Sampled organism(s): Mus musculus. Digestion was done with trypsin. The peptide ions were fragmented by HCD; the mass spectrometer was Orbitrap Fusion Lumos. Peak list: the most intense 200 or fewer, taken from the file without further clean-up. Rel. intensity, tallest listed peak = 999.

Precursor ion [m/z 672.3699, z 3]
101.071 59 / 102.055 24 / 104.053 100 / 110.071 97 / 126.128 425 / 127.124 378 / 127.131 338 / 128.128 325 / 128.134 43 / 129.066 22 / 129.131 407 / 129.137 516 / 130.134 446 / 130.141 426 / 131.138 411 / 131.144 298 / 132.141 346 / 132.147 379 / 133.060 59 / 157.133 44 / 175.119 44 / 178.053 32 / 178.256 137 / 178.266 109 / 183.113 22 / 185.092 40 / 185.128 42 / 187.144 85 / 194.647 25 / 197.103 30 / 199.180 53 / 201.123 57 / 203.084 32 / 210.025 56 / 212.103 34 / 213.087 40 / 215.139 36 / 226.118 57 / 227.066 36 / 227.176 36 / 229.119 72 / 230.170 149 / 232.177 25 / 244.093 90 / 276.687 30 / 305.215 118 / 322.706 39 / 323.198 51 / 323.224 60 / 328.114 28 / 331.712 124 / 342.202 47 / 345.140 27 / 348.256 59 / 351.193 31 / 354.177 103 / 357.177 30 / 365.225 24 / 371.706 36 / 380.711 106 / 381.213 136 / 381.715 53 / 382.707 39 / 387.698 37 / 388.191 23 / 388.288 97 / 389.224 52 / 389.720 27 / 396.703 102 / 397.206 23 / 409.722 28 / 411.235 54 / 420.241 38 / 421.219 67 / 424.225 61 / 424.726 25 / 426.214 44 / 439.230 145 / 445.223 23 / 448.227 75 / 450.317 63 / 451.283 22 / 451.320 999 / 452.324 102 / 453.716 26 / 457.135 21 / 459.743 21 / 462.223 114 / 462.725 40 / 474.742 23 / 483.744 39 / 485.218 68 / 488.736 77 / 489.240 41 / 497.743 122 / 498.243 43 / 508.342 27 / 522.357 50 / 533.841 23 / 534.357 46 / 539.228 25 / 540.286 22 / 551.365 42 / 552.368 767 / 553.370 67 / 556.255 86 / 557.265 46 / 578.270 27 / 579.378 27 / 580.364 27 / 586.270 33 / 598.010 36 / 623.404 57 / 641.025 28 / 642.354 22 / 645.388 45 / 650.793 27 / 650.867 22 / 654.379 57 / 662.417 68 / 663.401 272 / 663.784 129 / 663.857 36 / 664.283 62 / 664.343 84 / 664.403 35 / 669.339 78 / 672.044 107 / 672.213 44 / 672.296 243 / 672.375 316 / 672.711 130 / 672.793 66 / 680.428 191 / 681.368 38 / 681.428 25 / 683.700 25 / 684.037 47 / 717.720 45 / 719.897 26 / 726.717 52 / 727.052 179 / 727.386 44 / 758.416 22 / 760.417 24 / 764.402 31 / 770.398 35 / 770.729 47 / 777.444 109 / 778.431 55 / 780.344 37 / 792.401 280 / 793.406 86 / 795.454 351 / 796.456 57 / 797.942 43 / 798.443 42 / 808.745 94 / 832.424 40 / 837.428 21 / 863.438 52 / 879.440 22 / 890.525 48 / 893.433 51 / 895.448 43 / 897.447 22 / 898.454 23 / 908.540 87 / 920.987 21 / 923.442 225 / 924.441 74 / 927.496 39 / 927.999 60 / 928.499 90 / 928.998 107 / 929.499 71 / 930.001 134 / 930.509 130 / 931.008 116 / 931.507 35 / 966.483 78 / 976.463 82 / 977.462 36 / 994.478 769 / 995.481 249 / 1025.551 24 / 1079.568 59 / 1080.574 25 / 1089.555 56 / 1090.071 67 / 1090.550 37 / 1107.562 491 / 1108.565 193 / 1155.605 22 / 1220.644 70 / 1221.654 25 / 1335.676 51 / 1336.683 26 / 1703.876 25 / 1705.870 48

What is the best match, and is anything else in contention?
TLSHPQQMALLDQTK[TMTpro] [99%]

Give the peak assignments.
101.071	imm. Q
104.053	imm. M
110.071	imm. H
126.128	tag reporter
127.124	tag reporter
127.131	tag reporter
128.128	tag reporter
128.134	tag reporter
129.131	tag reporter
129.137	tag reporter
130.134	tag reporter
130.141	tag reporter
131.138	tag reporter
131.144	tag reporter
132.141	tag reporter
132.147	tag reporter
157.133	internal AL-CO
183.113	internal LS-H2O
185.128	internal AL
187.144	a2
199.180	internal LL-CO
201.123	internal LS
203.084	internal MA
215.139	b2
226.118	internal PQ
227.176	internal LL
229.119	internal LD
244.093	internal DQ
276.687	y2²⁺
305.215	intact tag
331.712	y3-H2O²⁺
342.202	internal LLD
345.140	internal DQT
354.177	internal PQQ
357.177	internal LDQ
387.698	b7-H2O²⁺
388.191	b7-NH3²⁺
389.224	y4-H2O²⁺
389.720	y4-NH3²⁺
396.703	b7²⁺
397.206	b7²⁺ 13C
411.235	a4
421.219	b4-H2O
439.230	b4
451.320	y1
452.324	y1 13C
453.716	b8-NH3²⁺
462.223	b8²⁺
462.725	b8²⁺ 13C
485.218	internal PQQM
488.736	b9-H2O²⁺
489.240	b9-H2O²⁺ 13C
497.743	b9²⁺
498.243	b9²⁺ 13C
534.357	y2-H2O
552.368	y2
553.370	y2 13C
556.255	internal PQQMA
662.417	y3-H2O
663.401	y3-NH3
664.343	b6
669.339	internal PQQMAL
680.428	y3
681.428	y3 13C
764.402	a7
777.444	y4-H2O
778.431	y4-NH3
792.401	b7
793.406	b7 13C
795.454	y4
796.456	y4 13C
890.525	y5-H2O
895.448	a8
908.540	y5
923.442	b8
924.441	b8 13C
966.483	a9
976.463	b9-H2O
977.462	b9-H2O 13C
994.478	b9
995.481	b9 13C
1079.568	a10
1080.574	a10 13C
1089.555	b10-H2O
1090.550	b10-H2O 13C
1107.562	b10
1108.565	b10 13C
1220.644	b11
1221.654	b11 13C
1335.676	b12
1336.683	b12 13C